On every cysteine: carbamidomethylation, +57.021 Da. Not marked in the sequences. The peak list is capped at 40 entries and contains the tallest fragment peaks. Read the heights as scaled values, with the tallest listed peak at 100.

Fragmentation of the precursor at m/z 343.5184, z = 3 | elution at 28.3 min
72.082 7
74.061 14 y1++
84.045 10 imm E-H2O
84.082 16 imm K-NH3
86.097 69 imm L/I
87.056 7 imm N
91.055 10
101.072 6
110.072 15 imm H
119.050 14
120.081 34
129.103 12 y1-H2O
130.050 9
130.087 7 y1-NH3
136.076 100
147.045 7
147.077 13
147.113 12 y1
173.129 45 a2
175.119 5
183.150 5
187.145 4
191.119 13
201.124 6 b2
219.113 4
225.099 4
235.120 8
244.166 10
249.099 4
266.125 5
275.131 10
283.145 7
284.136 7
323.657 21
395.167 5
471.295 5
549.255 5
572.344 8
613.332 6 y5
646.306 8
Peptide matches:
1. SLTNSHLEK, fairly high
Modified residues: none
Chemical formula: C43H73N13O16
Theoretical neutral mass: 1027.5298 Da
Precursor error: +3.4 ppm
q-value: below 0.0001
Protein match: Sodium-coupled neutral amino acid symporter 1 (Slc38a1, Q8K2P7)
Protein positions: 52-60
Residues whose order the peaks leave open: S1-L2, T3-N4, S5-E8

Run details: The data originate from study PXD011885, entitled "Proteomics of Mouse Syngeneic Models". The material is from Mus musculus. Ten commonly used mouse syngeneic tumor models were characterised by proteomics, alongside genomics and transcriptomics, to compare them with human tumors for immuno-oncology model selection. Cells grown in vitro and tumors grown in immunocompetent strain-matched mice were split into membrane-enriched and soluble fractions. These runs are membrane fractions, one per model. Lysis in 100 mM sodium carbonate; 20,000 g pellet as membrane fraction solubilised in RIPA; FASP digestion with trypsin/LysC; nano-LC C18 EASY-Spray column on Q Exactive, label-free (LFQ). Proteins were proteolysed with trypsin. The instrument was Q Exactive, and the fragmentation method was HCD.